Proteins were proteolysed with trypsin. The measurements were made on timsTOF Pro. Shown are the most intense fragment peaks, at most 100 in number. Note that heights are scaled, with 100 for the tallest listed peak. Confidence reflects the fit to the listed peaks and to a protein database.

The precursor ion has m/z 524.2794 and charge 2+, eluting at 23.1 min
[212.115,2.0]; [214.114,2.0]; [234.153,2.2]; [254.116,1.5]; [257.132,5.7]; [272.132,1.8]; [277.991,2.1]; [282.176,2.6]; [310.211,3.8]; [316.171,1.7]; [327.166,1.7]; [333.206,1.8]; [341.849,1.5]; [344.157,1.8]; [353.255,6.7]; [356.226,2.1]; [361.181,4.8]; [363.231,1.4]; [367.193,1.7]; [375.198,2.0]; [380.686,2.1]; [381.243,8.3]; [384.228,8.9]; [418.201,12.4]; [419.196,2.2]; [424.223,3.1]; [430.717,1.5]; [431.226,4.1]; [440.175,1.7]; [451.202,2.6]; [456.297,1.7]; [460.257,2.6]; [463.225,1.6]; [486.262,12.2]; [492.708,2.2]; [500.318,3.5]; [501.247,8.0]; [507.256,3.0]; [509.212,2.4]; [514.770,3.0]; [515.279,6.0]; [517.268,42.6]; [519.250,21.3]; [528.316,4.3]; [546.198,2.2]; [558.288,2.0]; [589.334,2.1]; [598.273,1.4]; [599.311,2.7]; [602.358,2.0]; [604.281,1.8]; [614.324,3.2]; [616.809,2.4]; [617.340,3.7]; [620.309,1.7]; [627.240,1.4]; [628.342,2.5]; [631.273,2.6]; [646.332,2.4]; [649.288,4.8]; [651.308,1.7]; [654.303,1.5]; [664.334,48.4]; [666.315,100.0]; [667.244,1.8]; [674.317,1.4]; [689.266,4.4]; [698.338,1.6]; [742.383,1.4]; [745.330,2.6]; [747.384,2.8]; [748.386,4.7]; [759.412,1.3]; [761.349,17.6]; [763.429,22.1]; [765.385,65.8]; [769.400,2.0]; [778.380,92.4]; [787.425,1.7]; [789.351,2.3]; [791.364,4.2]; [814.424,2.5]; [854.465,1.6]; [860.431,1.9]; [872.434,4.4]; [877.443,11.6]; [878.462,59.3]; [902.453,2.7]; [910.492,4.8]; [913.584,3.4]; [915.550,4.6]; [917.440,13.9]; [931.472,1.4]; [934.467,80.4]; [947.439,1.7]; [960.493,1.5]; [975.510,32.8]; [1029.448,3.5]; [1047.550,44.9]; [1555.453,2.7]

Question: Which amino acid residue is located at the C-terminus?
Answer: That is arginine (R).

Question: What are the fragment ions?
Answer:
418.20	y3 +ENR
517.27	y4 +V
664.33	y5 +F
778.38	y6 +N
877.44	y7 +V
934.47	y8 +G
384.23	b4
272.13	y2-NH3
646.33	y5-H2O
761.35	y6-NH3
380.69	y6-H2O 2+
860.43	y7-NH3
430.72	y7-NH3 2+
917.44	y8-NH3
367.19	b4-NH3
742.38	b7-NH3
356.23	a4
515.28	precursor-H2O 2+
1047.55	precursor
361.18	internal-VNF

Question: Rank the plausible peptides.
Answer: IGVNFVENR, very strong, 99%

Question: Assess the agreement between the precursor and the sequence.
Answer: Error -6.3 ppm vs. calculated m/z 524.2827.